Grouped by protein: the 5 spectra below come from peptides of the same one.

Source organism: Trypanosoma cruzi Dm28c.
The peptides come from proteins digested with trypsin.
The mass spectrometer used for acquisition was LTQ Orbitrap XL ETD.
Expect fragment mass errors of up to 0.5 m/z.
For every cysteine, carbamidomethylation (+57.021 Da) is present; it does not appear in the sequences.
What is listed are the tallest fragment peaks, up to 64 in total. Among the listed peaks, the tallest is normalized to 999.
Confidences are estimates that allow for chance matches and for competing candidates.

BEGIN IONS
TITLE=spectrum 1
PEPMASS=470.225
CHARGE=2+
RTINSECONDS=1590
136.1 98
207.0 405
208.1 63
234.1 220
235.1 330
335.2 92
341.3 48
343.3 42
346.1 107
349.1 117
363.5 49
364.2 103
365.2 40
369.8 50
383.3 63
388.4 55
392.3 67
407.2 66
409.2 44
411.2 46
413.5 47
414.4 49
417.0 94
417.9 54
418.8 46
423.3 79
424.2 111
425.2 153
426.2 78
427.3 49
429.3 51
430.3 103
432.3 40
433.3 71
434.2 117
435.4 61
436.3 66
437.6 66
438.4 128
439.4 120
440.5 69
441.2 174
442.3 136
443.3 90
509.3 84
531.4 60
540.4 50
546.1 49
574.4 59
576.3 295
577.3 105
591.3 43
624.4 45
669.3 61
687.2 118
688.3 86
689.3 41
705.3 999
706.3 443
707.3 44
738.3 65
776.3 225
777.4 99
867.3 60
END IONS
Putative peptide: YAENIDSK
Estimated probability: 0.98
Next best: none close
Annotation: 207.0 is a2; 234.1 is y2; 235.1 is b2; 346.1 is b3-H2O; 349.1 is y3; 364.2 is b3; 576.3 is y5; 577.3 is y5 M+1; 591.3 is b5; 705.3 is y6; 776.3 is y7; 777.4 is y7 M+1

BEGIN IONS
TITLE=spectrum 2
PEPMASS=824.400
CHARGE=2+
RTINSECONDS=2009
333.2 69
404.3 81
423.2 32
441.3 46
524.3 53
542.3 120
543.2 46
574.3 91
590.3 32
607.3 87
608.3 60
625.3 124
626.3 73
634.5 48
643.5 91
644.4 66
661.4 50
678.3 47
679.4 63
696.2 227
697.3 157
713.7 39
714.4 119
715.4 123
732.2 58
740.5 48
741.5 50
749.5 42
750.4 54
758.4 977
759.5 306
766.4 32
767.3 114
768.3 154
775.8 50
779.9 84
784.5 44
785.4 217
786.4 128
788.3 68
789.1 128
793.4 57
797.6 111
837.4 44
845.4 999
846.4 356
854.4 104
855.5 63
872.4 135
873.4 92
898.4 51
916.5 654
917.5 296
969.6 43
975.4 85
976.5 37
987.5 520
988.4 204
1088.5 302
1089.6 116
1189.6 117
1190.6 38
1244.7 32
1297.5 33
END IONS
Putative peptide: EGGTNTTAASPSGLAGTR
Estimated probability: 0.99
Next best: none close
Annotation: 333.2 is y3; 404.3 is y4; 423.2 is y9++; 441.3 is b5-H2O; 542.3 is b6-H2O; 574.3 is y6; 661.4 is y7; 714.4 is b8-H2O; 715.4 is b8-NH3; 732.2 is b8; 740.5 is y8-H2O; 758.4 is y8; 759.5 is y8 M+1; 785.4 is b9-H2O; 786.4 is b9-H2O M+1; 845.4 is y9; 846.4 is y9 M+1; 872.4 is b10-H2O; 898.4 is y10-H2O; 916.5 is y10; 917.5 is y10 M+1; 987.5 is y11; 988.4 is y11 M+1; 1088.5 is y12; 1089.6 is y12 M+1; 1189.6 is y13; 1190.6 is y13 M+1; 1244.7 is b14

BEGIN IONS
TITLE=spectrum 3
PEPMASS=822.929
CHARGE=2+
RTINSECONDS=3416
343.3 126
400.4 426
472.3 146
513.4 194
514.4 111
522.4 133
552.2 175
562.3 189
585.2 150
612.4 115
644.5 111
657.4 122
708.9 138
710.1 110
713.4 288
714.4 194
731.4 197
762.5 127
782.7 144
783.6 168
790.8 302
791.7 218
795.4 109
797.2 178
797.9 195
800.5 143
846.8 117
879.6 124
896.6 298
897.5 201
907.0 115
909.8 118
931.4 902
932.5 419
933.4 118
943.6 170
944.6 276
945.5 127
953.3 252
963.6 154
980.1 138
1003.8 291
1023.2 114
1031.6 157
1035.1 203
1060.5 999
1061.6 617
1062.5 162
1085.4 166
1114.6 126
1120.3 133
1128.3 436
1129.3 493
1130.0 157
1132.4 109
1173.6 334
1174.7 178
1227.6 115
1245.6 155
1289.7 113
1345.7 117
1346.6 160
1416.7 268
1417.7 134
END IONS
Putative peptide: VEAGDIEMSTVLGPVK
Estimated probability: 0.99
Next best: none close
Annotation: 343.3 is y3; 400.4 is y4; 472.3 is b5; 513.4 is y5; 585.2 is b6; 612.4 is y6; 708.9 is y14++; 713.4 is y7; 800.5 is y8; 931.4 is y9; 932.5 is y9 M+1; 1060.5 is y10; 1061.6 is y10 M+1; 1114.6 is b11-H2O; 1132.4 is b11; 1173.6 is y11; 1174.7 is y11 M+1; 1227.6 is b12-H2O; 1245.6 is b12; 1345.7 is y13; 1416.7 is y14; 1417.7 is y14 M+1

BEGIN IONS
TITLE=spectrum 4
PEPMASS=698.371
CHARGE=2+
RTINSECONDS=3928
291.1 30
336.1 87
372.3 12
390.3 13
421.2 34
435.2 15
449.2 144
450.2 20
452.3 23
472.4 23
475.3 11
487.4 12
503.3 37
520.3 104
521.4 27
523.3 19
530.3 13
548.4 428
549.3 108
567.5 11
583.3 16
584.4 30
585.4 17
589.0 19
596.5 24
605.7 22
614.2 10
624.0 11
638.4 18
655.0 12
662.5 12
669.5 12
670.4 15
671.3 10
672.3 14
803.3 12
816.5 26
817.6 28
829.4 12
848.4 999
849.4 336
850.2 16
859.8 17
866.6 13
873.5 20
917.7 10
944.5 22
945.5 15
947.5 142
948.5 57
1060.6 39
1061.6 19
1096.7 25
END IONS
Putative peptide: GFMLVPEVAFSAK
Estimated probability: 0.99
Next best: none close
Annotation: 336.1 is b3; 421.2 is a4; 449.2 is b4; 450.2 is b4 M+1; 452.3 is y4; 520.3 is a5; 548.4 is b5; 549.3 is b5 M+1; 596.5 is y11++; 848.4 is y8; 849.4 is y8 M+1; 944.5 is b9; 945.5 is b9 M+1; 947.5 is y9; 948.5 is y9 M+1; 1060.6 is y10; 1061.6 is y10 M+1

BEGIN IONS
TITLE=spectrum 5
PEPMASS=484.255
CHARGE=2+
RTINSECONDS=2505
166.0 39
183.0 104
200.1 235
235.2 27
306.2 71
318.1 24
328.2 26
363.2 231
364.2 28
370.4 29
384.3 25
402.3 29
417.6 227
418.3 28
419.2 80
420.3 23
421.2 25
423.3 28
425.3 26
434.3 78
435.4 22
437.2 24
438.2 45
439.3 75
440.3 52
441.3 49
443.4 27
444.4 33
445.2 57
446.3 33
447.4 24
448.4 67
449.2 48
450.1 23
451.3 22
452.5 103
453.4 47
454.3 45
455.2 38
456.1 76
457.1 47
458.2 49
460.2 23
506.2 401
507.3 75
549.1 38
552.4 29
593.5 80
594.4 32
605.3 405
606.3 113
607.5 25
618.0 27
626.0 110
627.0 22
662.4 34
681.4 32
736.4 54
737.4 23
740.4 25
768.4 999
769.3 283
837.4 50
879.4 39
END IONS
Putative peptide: AQYVSLMR
Estimated probability: 0.99
Next best: none close
Annotation: 183.0 is b2-NH3; 200.1 is b2; 306.2 is y2; 363.2 is b3; 364.2 is b3 M+1; 419.2 is y3; 420.3 is y3 M+1; 445.2 is b4-NH3; 506.2 is y4; 507.3 is y4 M+1; 605.3 is y5; 606.3 is y5 M+1; 662.4 is b6; 768.4 is y6; 769.3 is y6 M+1; 879.4 is y7-NH3

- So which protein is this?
  Chorein N-terminal domain-containing protein (TCDM_08064, V5BHK6).

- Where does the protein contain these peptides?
  YAENIDSK (17-24), EGGTNTTAASPSGLAGTR (178-195), VEAGDIEMSTVLGPVK (334-349), AQYVSLMR (387-394), GFMLVPEVAFSAK (876-888).

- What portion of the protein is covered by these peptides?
  covered=63; length=928 residues; coverage=7%